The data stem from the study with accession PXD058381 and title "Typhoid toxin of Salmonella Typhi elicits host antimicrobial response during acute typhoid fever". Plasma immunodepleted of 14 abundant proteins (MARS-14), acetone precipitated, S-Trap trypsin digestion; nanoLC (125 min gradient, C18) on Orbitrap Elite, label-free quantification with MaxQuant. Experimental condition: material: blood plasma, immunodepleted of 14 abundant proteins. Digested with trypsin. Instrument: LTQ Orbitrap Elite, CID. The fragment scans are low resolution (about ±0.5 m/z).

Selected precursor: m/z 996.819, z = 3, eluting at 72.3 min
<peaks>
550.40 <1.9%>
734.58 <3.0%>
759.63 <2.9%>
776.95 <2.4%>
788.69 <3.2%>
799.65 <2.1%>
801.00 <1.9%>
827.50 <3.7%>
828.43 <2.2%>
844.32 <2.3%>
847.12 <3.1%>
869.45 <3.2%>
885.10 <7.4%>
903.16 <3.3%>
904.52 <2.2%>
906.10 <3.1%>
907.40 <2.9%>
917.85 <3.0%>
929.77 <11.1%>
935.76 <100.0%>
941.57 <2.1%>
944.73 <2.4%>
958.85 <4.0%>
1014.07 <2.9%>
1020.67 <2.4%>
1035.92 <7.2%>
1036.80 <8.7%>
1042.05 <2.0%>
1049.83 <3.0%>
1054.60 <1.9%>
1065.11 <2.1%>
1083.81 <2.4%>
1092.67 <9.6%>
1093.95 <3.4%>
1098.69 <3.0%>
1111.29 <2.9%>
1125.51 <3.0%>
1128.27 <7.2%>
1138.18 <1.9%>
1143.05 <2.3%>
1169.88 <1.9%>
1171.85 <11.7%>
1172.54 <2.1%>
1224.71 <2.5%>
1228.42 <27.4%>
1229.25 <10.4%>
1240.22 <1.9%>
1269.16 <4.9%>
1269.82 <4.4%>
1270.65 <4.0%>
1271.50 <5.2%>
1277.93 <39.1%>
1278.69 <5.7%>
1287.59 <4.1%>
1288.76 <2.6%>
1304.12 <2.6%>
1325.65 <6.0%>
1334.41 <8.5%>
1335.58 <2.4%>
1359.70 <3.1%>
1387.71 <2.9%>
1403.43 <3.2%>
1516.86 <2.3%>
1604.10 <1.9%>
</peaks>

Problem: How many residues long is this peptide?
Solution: Its length is 27 residues.

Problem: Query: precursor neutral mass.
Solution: Computed: 2987.435 Da. Method: (m/z − 1.00728) × 3.

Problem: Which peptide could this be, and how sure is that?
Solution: {"SPHLVLSALTSDNHGATYAFSGTHYWR": "99%"}

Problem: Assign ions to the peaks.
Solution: 734.58 [b7] | 827.50 [y14²⁺] | 929.77 [y25-H2O³⁺] | 935.76 [y25³⁺] | 1035.92 [y18²⁺] | 1092.67 [y19²⁺] | 1128.27 [y20²⁺] | 1171.85 [y21²⁺] | 1228.42 [y22²⁺] | 1277.93 [y23²⁺] | 1287.59 [y10] | 1288.76 [y10 iso1] | 1334.41 [y24²⁺] | 1516.86 [y13]

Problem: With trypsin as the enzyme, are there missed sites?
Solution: No site was missed.

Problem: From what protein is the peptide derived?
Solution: Hemopexin (HPX, P02790), residues 258 to 284.